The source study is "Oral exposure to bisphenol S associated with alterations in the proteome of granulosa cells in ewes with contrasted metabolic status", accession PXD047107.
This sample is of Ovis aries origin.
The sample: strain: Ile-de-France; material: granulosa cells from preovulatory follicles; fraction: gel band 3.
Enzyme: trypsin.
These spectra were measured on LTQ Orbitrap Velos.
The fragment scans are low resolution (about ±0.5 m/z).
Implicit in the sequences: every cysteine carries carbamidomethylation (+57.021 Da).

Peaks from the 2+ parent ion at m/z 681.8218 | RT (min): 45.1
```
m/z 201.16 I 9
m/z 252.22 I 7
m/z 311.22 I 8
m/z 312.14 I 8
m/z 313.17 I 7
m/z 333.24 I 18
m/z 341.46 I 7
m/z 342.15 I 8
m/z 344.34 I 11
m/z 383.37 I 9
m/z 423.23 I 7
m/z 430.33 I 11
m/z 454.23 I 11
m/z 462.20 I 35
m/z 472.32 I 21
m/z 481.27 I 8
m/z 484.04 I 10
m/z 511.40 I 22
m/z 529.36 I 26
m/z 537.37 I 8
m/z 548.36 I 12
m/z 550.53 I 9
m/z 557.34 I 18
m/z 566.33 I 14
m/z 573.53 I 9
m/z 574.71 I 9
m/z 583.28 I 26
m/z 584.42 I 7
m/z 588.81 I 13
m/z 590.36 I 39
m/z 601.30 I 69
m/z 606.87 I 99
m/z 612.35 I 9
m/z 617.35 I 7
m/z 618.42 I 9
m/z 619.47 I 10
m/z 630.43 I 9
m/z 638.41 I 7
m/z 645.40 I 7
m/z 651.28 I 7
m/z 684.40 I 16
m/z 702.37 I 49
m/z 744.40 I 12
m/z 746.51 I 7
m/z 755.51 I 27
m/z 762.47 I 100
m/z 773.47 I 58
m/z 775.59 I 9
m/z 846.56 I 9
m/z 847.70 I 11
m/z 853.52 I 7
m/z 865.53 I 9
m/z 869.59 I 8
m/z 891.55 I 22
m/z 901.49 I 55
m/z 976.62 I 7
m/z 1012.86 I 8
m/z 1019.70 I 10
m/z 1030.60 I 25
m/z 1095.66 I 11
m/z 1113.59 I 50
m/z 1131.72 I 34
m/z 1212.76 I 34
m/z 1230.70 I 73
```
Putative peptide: ETLQETAQETVN - near certain
Formula: C55H91N15O25; Error: -1.5 ppm; Intensity explained: 58%; Cleavages seen: 9 of 11; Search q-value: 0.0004; From protein: Uncharacterized protein (LOC114117619, A0AC11D390); Organism: Ovis aries; Precursor neutral mass: 1361.629 Da; Residues whose order the peaks leave open: E1-L3
Peaks accounted for:
m/z 333.24: y3+
m/z 344.34: b3+
m/z 454.23: b4-H2O+
m/z 462.20: y4+
m/z 472.32: b4+
m/z 583.28: b5-H2O+
m/z 590.36: y5+
m/z 601.30: b5+
m/z 684.40: b6-H2O+
m/z 702.37: b6+
m/z 744.40: y7-H2O+
m/z 755.51: b7-H2O+
m/z 762.47: y7+
m/z 773.47: b7+
m/z 891.55: y8+
m/z 901.49: b8+
m/z 1030.60: b9+
m/z 1113.59: b10-H2O+
m/z 1131.72: b10+
m/z 1230.70: b11+